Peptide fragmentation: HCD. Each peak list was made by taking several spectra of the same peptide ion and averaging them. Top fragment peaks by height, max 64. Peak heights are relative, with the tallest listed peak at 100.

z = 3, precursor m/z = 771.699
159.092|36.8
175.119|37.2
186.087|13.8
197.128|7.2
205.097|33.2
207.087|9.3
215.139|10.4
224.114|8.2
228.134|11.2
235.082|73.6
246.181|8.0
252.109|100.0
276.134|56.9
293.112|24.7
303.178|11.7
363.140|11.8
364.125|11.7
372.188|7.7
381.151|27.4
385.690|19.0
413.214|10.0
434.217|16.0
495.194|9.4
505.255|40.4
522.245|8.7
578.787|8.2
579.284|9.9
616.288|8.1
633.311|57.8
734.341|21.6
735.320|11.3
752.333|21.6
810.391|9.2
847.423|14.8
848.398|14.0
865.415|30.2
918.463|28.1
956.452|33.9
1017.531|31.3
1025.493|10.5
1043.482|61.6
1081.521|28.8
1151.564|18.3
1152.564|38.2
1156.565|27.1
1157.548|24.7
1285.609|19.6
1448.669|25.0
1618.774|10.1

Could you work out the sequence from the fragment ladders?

Since the precursor at m/z 771.699 has charge 3+, its neutral mass is 2312.075 Da.

In the y series, reading runs from the C-terminus and begins at water plus a proton (19.018):
y1 175.119: +156.101 = R
y2 303.178: +128.059 = Q
y3 434.217: +131.039 = M
y4 505.255: +71.038 = A
y5 633.311: +128.056 = Q
y7 956.452: +323.141 = possibly H + W
y8 1043.482: +87.030 = S
y9 1156.565: +113.083 = L/I
y10 1285.609: +129.044 = E
y11 1448.669: +163.060 = Y
y13 1618.774: +170.105 = possibly A + V, or G + L/I
Between the last y ion and the whole peptide (MH+): 694.31 = residues not identified by this step

b ions, from the N-terminus, starting at a proton (1.007):
b2 252.109: +251.102 = possibly H + N
b3 381.151: +129.042 = E
b4 495.194: +114.043 = N
b? 752.333: +257.139 = possibly E + K, or R + T
b? 865.415: +113.082 = L/I

Joining the ladders at b 495.194 and y 1618.774: 200.12 = possibly L/I + S, or T + V
Joining the ladders at b 752.333 and y 1618.774: 57.02 = G

So far the sequence reads <251.102>EN<200.12>GLYELS<323.141>QAMQR, with masses in place of the unread parts. L stands for leucine or isoleucine, which have the same mass.

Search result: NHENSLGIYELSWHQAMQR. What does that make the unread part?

251.102: NH, 251.102 by calculation
200.12: SL, 200.116 by calculation
323.141: WH, 323.138 by calculation
Total: 2312.076 Da calculated, 2312.075 Da from the precursor.

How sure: very high, 99%
Fragment matches: 159.092 W immonium, 175.119 y1, 224.114 a2, 235.082 b2-NH3, 252.109 b2, 293.112 int YE, 303.178 y2, 363.140 b3-H2O, 364.125 b3-NH3, 372.188 int NSLG, 381.151 b3, 385.690 y6^2+, 434.217 y3, 495.194 b4, 505.255 y4, 522.245 y8^2+, 578.787 y9^2+, 579.284 y9^2+ 13C, 616.288 y5-NH3, 633.311 y5, 752.333 b7, 865.415 b8, 956.452 y7, 1043.482 y8, 1156.565 y9, 1285.609 y10, 1448.669 y11, 1618.774 y13